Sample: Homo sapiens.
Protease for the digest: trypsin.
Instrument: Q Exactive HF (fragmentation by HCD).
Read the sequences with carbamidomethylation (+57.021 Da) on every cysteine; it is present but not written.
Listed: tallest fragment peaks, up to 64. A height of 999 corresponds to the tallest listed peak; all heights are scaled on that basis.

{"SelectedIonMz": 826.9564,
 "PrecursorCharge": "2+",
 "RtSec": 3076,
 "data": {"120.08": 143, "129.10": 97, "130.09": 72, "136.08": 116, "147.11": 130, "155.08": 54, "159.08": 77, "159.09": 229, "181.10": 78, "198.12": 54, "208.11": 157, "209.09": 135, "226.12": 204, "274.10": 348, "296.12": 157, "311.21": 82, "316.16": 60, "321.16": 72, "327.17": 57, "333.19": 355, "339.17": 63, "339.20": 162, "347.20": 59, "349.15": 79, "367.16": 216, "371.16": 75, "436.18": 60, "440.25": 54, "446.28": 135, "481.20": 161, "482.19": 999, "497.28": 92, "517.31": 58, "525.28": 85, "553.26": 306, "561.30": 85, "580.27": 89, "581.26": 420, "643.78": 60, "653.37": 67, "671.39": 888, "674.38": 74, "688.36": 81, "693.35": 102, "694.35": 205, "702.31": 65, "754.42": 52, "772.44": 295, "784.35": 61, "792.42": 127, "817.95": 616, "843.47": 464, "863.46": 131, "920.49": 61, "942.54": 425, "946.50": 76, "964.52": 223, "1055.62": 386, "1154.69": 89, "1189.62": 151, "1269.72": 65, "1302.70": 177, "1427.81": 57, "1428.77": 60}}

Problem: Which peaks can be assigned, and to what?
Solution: 129.10 (y1-H2O), 130.09 (y1-NH3), 147.11 (y1), 155.08 (int PG), 159.08 (int SA), 159.09 (imm(W)), 198.12 (a2), 208.11 (b2-H2O), 209.09 (b2-NH3), 226.12 (b2), 274.10 (int SAD), 296.12 (b3-NH3), 316.16 (y2-NH3), 327.17 (int ATPG), 333.19 (y2), 339.20 (int PGAL), 367.16 (b4-NH3), 371.16 (int PSAD), 446.28 (y3), 481.20 (b5-H2O), 482.19 (b5-NH3), 517.31 (y4), 525.28 (int PGALW), 580.27 (b6-H2O), 581.26 (b6-NH3), 671.39 (y6), 693.35 (b7-H2O), 694.35 (b7-NH3), 754.42 (y7-H2O), 772.44 (y7), 792.42 (b8-H2O), 817.95 (prec-H2O++), 843.47 (y8), 863.46 (b9-H2O), 942.54 (y9), 964.52 (b10-H2O), 1055.62 (y10), 1154.69 (y11), 1189.62 (b13-H2O), 1269.72 (y12), 1302.70 (b14-H2O)

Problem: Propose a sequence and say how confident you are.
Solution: QPSADVLVATPGALWK
Match probability: 0.99

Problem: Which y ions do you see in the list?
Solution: y1, y2, y3, y4, y6, y7, y8, y9, y10, y11 and y12.

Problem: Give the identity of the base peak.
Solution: Peak at m/z 482.19, assigned b5-NH3: the first 5 residues (QPSAD), charge 1+ after loss of ammonia.